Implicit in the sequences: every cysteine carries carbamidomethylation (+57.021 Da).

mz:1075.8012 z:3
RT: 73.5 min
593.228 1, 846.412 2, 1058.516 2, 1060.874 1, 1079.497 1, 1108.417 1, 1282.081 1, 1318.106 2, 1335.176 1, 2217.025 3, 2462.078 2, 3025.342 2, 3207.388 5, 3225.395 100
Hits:
- AENDYATEDFMMWYVAEQREEEKNAR - uncertain
Annotated peaks: {"593.23": "b5", "2217.03": "y17", "3025.34": "y24", "3225.40": "p"}

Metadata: The sample comes from Flavobacterium johnsoniae. The sample: medium: CYE medium. Digestion: trypsin. Acquisition was done on timsTOF Pro.